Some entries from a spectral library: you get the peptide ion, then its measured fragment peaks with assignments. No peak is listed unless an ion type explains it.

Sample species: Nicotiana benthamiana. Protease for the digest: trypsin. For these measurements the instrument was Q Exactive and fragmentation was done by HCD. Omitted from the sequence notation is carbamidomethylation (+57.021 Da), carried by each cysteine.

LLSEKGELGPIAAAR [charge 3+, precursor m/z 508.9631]
175.1182 81 y1+
199.1797 100 a2+
227.1747 26 b2+
299.6856 23 y6++
317.1921 23 y3+
388.2288 87 y4+
501.3134 36 y5+
541.8217 38 y11++
598.3668 52 y6+
649.8596 39 y13++
655.3884 54 y7+
757.4032 28 b7+
768.4783 29 y8+
927.5157 23 b9+
954.5361 59 y10+
Confidence: secure, 99%

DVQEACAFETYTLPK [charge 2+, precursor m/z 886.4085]
187.1077 87 a2+
215.1023 45 b2+
226.1541 13 y2-H2O+
228.1334 12 VQ internal
244.1653 100 y2+
258.1082 50 QE internal
311.1355 11 QEA-H2O internal
329.1445 27 QEA internal
343.1607 58 b3+
357.2503 20 y3+
458.2989 24 y4+
472.2047 39 b4+
543.2440 14 b5+
621.3630 20 y5+
722.4089 19 y6+
770.3660 22 y13-H2O++
851.4531 25 y7+
998.5171 36 y8+
1069.5586 47 y9+
1211.5868 9 y10-H2O+
1229.5818 69 y10+
1300.6201 54 y11+
1429.6523 36 y12+
Confidence: probable, 90%

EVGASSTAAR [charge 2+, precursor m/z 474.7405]
155.0811 2 TA-H2O internal
173.0920 3 TA internal
175.1190 12 y1+
198.0874 3 GAS-H2O internal
201.1233 76 a2+
211.1072 23 b2-H2O+
216.0981 4 GAS internal
229.1185 5 b2+
246.1561 6 y2+
268.1287 16 b3-H2O+
286.1398 5 b3+
317.1935 7 y3+
323.1691 2 y7-H2O++
339.1670 6 b4-H2O+
351.6819 3 y8-H2O++
418.2402 16 y4+
426.1967 3 b5-H2O+
505.2731 33 y5+
574.2989 4 y6-H2O+
592.3044 71 y6+
663.3407 13 y7+
702.3558 5 y8-H2O+
703.3431 3 y8-NH3+
720.3629 100 y8+
Confidence: secure, 99%

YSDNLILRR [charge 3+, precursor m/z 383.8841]
175.1186 25 y1+
200.1388 7 NL-CO internal
223.1072 10 a2+
228.1333 3 NL internal
230.0775 5 DN internal
317.1066 6 SDN internal
392.7603 53 y6++
427.2774 12 y3-NH3+
430.1923 4 SDNL internal
450.2735 25 y7++
485.2800 5 y8-NH3++
493.7896 100 y8++
540.3640 11 y4-NH3+
557.3860 4 y4+
Confidence: secure, 99%